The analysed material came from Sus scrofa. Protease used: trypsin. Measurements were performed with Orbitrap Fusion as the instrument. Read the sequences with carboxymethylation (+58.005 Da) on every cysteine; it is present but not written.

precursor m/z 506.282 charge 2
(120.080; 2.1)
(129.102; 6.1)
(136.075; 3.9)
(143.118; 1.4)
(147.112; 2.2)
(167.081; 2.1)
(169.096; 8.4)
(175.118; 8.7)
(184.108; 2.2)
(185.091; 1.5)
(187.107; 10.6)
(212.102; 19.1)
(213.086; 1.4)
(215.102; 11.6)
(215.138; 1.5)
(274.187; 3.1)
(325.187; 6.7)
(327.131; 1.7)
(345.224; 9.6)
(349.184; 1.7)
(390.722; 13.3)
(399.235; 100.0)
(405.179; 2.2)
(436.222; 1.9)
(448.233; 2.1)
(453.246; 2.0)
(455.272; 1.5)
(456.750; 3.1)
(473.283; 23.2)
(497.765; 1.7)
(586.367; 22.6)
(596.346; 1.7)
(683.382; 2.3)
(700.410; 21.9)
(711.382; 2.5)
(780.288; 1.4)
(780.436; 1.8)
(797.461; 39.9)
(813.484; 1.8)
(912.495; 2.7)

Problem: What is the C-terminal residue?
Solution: Arginine, symbol R.

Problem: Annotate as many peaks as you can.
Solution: 175.118 [y1 +R] | 274.187 [y2 +V] | 345.224 [y3 +A] | 473.283 [y4 +Q] | 586.367 [y5 +I] | 700.410 [y6 +N] | 797.461 [y7 +P] | 399.235 [y7²⁺] | 912.495 [y8 +D] | 456.750 [y8²⁺] | 215.102 [b2 +VD] | 455.272 [y4-H2O] | 683.382 [y6-NH3] | 780.436 [y7-NH3] | 390.722 [y7-NH3²⁺] | 448.233 [y8-NH3²⁺] | 187.107 [a2] | 497.765 [p-NH3²⁺] | 184.108 [int PN-CO] | 185.091 [int DP-CO] | 212.102 [int PN] | 213.086 [int DP] | 325.187 [int PNI] | 327.131 [int DPN] | 453.246 [int PNIQ]

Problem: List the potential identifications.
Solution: VDPNIQAVR (prob. 0.99)